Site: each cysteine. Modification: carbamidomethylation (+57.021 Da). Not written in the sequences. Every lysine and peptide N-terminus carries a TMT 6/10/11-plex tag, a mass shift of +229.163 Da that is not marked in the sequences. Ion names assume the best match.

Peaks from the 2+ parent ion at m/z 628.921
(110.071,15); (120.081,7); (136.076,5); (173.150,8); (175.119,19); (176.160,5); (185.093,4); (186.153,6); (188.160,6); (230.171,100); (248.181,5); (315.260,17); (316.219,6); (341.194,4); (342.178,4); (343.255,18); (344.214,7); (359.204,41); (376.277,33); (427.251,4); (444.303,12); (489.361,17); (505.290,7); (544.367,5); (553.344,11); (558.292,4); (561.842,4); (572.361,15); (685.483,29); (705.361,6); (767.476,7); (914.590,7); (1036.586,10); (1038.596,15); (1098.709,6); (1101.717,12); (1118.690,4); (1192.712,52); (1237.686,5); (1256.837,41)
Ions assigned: 230.171 intact tag, 1256.837 prec, 376.277 y1, 685.483 y4, 343.255 b1, 489.361 y2, 315.260 a1, 572.361 b3, 444.303 b2, 914.590 y6, 544.367 a3
Call: ITQPVLK (98%)
Molecular formula: C53[13C]8H107N11[15N]2O14 | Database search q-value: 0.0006 | Measured neutral mass: 1255.827 Da | Residues whose order the peaks leave open: P4-V5

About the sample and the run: Source species: Homo sapiens. Proteolysis: trypsin. Mass spectrometer: Q Exactive HF-X. Fragment m/z values are singly charged equivalents where a charge could be assigned, and as recorded otherwise.